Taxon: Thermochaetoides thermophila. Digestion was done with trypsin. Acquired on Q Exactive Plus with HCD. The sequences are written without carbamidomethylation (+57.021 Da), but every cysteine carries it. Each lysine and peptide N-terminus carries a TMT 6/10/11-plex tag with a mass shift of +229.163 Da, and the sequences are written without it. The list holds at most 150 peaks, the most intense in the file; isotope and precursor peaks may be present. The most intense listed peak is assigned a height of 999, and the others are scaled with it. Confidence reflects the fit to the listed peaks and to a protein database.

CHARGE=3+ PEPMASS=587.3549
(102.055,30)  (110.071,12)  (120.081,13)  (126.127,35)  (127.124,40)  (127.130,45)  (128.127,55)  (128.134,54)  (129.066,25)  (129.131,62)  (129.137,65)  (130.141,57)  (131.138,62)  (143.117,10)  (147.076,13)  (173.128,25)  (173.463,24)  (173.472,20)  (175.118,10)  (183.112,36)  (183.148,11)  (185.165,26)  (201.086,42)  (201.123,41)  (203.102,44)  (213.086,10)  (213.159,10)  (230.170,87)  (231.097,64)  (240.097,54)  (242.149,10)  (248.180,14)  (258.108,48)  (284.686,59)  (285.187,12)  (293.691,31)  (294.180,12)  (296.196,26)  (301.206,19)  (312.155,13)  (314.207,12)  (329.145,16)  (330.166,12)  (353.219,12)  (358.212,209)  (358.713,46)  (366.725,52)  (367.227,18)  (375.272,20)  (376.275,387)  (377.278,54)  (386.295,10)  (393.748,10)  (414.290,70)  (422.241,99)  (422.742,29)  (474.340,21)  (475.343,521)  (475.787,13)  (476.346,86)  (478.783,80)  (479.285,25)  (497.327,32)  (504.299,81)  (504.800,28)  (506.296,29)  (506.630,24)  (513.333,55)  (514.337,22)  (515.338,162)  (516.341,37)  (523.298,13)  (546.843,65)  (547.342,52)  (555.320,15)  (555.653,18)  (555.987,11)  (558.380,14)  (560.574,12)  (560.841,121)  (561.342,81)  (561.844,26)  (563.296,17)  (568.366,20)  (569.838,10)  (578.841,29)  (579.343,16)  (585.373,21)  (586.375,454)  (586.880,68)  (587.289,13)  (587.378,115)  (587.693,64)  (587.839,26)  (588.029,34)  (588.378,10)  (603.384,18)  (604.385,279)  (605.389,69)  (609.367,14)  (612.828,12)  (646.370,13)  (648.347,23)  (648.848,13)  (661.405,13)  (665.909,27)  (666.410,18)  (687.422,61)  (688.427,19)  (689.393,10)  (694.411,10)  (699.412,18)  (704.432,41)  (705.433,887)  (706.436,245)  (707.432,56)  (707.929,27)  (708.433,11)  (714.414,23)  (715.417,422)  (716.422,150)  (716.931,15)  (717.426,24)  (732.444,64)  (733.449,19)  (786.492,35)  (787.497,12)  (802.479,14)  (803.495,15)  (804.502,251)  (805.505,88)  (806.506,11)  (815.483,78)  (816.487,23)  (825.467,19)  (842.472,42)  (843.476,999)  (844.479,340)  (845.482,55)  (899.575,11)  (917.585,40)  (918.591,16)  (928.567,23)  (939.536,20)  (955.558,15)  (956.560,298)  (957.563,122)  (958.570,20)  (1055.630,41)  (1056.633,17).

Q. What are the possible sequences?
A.
- AITAEQLVTEVK (prob. 0.99)

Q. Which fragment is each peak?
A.
* 102.055 = immonium E
* 126.127 = tag reporter
* 127.124 = tag reporter
* 127.130 = tag reporter
* 128.127 = tag reporter
* 128.134 = tag reporter
* 129.131 = tag reporter
* 129.137 = tag reporter
* 130.141 = tag reporter
* 131.138 = tag reporter
* 173.128 = internal-VT-CO
* 183.112 = internal-VT-H2O
* 185.165 = internal-LV-CO
* 201.086 = internal-AE
* 201.123 = internal-VT
* 203.102 = internal-TE-CO
* 213.086 = internal-TE-H2O
* 213.159 = internal-LV
* 230.170 = tag ion
* 231.097 = internal-TE
* 240.097 = internal-EQ-H2O
* 242.149 = internal-QL
* 258.108 = internal-EQ
* 293.691 = y3-H2O^2
* 294.180 = y3-NH3^2
* 296.196 = internal-LVT-H2O
* 301.206 = b1
* 312.155 = internal-VTE-H2O
* 314.207 = internal-LVT
* 329.145 = internal-AEQ
* 330.166 = internal-VTE
* 353.219 = y4^2
* 376.275 = y1
* 377.278 = y1 13C
* 386.295 = a2
* 393.748 = y5-H2O^2
* 414.290 = b2
* 475.343 = y2
* 476.346 = y2 13C
* 497.327 = b3-H2O
* 515.338 = b3
* 516.341 = b3 13C
* 568.366 = b4-H2O
* 578.841 = y8-H2O^2
* 579.343 = y8-H2O^2 13C
* 586.375 = y3-H2O
* 587.378 = y3-H2O 13C
* 604.385 = y3
* 605.389 = y3 13C
* 687.422 = y4-H2O
* 688.427 = y4-H2O 13C
* 705.433 = y4
* 706.436 = y4 13C
* 715.417 = b5
* 716.422 = b5 13C
* 717.426 = b5 13C2
* 786.492 = y5-H2O
* 787.497 = y5-H2O 13C
* 804.502 = y5
* 805.505 = y5 13C
* 806.506 = y5 13C2
* 815.483 = a6
* 816.487 = a6 13C
* 825.467 = b6-H2O
* 843.476 = b6
* 844.479 = b6 13C
* 845.482 = b6 13C2
* 899.575 = y6-H2O
* 917.585 = y6
* 918.591 = y6 13C
* 928.567 = a7
* 939.536 = b7-NH3
* 956.560 = b7
* 957.563 = b7 13C
* 958.570 = b7 13C2
* 1055.630 = b8
* 1056.633 = b8 13C

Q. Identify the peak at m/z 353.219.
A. m/z 353.219, ion y4^2, the last 4 residues (TEVK), charge 2+.